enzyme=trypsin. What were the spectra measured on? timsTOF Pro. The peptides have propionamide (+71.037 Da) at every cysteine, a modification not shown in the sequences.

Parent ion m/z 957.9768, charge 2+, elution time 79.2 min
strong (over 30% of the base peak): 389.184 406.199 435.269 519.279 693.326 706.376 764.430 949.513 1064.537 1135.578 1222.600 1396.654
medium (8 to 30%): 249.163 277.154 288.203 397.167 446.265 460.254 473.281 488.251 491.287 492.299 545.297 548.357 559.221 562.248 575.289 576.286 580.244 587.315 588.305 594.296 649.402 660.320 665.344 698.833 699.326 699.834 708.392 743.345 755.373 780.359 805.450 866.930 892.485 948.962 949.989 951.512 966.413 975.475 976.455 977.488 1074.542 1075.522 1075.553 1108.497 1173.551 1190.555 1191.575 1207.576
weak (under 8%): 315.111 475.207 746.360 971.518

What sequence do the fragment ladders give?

Precursor m/z = 957.9768, charge = 2+, neutral mass = 1913.939 Da.

y series, C-terminal end first, starting from the mass of water plus a proton (19.018):
y2 288.203: +269.185 = a mass that would fit L/I + R
y3 435.269: +147.066 = F
y4 548.357: +113.088 = L/I
y5 649.402: +101.045 = T
y6 764.430: +115.028 = D
y7 892.485: +128.055 = Q
y8 949.513: +57.028 = G
y9 1064.537: +115.024 = D
y10 1135.578: +71.041 = A
y11 1222.600: +87.022 = S
y12 1396.654: +174.054 = C(+71.04)
From: last y ion; to: whole peptide (MH+); difference: 518.29 = an unassigned stretch

b ladder (N-terminus first), start = proton (1.007):
b2 277.154: +276.147 = a mass that would fit L/I + Y
b3 406.199: +129.045 = E
b4 519.279: +113.080 = L/I
b5 693.326: +174.047 = C(+71.04)
b6 780.359: +87.033 = S
b8 966.413: +186.054 = a mass that would fit A + D, or E + G

Together the steps give (276.147 Da)ELCSADGQDTLF(269.185 Da), with each open stretch written as its mass. Leu and Ile weigh the same, so both are written L.

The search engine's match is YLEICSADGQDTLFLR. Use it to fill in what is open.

- YL: calculated 276.147, observed 276.147
- LR: calculated 269.185, observed 269.185
The whole peptide comes to 1913.919 Da, against 1913.939 measured.

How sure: 99%
Ion assignments: 249.163 a2 | 277.154 b2 | 288.203 y2 | 406.199 b3 | 435.269 y3 | 491.287 a4 | 519.279 b4 | 548.357 y4 | 649.402 y5 | 693.326 b5 | 698.833 y12 2+ | 746.360 y13-H2O 2+ | 755.373 y13 2+ | 764.430 y6 | 780.359 b6 | 892.485 y7 | 948.962 precursor-H2O 2+ | 949.513 y8 | 966.413 b8 | 1064.537 y9 | 1135.578 y10 | 1222.600 y11 | 1396.654 y12